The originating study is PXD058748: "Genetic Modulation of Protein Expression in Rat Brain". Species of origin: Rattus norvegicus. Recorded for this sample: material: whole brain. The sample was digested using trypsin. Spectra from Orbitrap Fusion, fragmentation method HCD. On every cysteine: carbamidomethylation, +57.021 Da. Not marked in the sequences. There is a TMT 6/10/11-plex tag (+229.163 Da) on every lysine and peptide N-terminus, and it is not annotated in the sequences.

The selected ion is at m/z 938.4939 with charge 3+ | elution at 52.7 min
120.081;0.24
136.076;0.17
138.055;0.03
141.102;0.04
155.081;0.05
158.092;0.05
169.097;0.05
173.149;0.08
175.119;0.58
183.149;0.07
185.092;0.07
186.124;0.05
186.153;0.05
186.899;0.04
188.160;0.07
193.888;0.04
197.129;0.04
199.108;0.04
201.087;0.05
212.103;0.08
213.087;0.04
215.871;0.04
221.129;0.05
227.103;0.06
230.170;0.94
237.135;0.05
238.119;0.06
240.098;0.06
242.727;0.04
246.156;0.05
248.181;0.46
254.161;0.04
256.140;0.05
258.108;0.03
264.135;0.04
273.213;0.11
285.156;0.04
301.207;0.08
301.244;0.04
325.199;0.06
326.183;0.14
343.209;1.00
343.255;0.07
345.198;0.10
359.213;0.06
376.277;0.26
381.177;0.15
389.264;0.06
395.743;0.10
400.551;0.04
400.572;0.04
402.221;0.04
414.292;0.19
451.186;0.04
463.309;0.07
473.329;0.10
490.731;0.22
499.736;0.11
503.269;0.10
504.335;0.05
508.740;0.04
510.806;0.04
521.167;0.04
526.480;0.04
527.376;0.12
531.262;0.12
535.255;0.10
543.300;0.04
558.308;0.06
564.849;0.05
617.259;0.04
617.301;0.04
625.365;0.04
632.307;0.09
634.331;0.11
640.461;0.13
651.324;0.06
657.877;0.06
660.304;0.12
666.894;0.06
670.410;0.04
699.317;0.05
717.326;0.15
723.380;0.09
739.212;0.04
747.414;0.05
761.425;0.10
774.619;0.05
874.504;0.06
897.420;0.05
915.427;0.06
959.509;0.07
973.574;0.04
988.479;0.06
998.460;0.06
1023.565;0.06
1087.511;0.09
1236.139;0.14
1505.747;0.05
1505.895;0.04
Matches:
  DGEEGPTTALTFLYLPRPPADPAR | fairly high, 90%
Modified residues: only the fixed ones | Molecular formula: C124[13C]4H198N31[15N]O39 | Calculated monoisotopic mass: 2812.4598 Da | Precursor error: +0.0 ppm | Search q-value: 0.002 | From protein: Solute carrier family 12 member 9 (Slc12a9, Q66HR0) | Taxon: Rattus norvegicus | Precursor neutral mass: 2812.460 Da | Order not fixed by the main ion series: P6-T7, T8-A9, L10-R17, P18-D21
Assigned peaks: 120.081 Imm-F | 136.076 Imm-Y | 158.092 y1-17 | 175.119 y1 | 230.170 tag ion | 246.156 y2 | 325.199 y3-18 | 326.183 y3-17 | 343.209 y3 | 345.198 b1 | 381.177 PPAD internal | 402.221 b2 | 503.269 a3 | 531.262 b3 | 632.307 a4 | 634.331 PRPPAD internal | 660.304 b4 | 699.317 b5-18 | 717.326 b5 | 723.380 y7 | 897.420 b7-18 | 915.427 b7 | 959.509 y9-17 | 998.460 b8-18 | 1087.511 b9 | 1236.139 b21(2+)